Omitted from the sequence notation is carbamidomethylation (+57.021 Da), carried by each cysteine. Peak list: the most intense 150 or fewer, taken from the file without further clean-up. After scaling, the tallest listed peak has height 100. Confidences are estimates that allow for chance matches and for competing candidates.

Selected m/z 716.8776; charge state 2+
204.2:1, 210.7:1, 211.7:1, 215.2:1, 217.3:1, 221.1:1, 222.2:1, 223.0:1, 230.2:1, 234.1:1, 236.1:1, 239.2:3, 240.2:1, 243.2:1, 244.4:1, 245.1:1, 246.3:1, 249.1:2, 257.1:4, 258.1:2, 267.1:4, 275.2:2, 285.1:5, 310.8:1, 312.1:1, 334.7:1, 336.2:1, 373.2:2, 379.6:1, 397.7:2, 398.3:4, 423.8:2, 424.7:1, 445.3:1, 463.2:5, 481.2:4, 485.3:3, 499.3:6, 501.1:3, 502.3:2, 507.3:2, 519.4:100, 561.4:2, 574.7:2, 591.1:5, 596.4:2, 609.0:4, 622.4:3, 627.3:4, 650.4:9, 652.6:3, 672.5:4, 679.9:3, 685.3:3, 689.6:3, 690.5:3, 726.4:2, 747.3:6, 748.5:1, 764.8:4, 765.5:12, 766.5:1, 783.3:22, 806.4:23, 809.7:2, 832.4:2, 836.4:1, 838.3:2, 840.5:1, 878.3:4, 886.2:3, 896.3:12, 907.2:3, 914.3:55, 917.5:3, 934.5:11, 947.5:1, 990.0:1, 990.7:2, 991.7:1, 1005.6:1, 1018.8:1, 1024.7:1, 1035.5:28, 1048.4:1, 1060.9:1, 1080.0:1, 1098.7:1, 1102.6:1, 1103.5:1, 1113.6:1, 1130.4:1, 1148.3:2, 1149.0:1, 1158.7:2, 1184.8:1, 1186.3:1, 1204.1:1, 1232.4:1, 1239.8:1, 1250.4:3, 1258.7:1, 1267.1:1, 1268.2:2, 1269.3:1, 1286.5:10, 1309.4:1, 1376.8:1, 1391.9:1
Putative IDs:
* (ac)-ELLTQVGMPFQK (85%)
Modified residues: acetylation on the N-terminus; Theoretical neutral mass: 1431.7432 Da; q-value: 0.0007; Protein match: Large ribosomal subunit protein uL5 (rplE, P12877); Taxon: Bacillus subtilis; Order taken from the database: E1-L2, V6-G7, P9-F10
Annotated peaks: y_4 (519.4), b_8 (914.3), y_9 (1035.5), y_7 (806.4), b_7 (783.3), b_7-H2O (765.5), b_8-H2O (896.3), y_8 (934.5), b_11 (1286.5), y_5 (650.4), b_4 (499.3), b_2 (285.1), b_4-H2O (481.2), b_2-H2O (267.1), b_5 (627.3), b_3 (398.3), y_8-NH3 (917.5), b_10 (1158.7), y_10++ (574.7), y_2 (275.2), b_7-H2O iso1 (766.5)

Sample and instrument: The sample was obtained from Bacillus subtilis subsp. subtilis str. 168. Conditions of this sample: strain: 168; material: cells; medium: LB; extract: anti-FLAG affinity pull-down, in-gel tryptic digest. The proteins had been digested by trypsin. Note that the instrument was Q Exactive Plus. The fragment scans are low resolution (about ±0.5 m/z).